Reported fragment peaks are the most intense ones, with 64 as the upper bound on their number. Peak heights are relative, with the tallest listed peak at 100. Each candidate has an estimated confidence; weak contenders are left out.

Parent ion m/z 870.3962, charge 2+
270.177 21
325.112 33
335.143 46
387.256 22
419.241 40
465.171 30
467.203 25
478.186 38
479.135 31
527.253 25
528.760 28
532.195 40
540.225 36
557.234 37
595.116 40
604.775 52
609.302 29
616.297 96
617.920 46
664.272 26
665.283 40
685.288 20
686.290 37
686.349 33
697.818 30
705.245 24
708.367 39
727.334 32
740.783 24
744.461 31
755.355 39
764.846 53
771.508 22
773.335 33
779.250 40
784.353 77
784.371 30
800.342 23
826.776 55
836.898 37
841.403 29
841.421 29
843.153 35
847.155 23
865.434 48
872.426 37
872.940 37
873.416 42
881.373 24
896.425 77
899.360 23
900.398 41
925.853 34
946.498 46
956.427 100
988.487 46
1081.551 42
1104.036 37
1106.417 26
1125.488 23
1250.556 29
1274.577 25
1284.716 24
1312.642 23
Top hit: VGGEFFFDPQPADASR
Confidence: probable, 90%
Alternatives: none close
Formula: C79H110N20O25 | Calculated monoisotopic mass: 1738.7951 Da | Mass error: -9.9 ppm | Cleavages seen: 4 of 15 | Residues the ladder does not order: V1-F5, P9-Q10, P11-R16
Marked peaks: y6 (616.297); y7-NH3 (727.334); b7 (784.371); y8 (841.421); b8-H2O (881.373); y9 (956.427); y11 (1250.556); b12-H2O (1274.577)

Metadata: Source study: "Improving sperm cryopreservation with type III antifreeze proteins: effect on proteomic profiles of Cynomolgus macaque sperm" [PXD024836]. Conditions of this sample: organism: Macaca fascicularis; material: sperm. Enzymatic digestion was performed using trypsin. Which instrument? timsTOF Pro.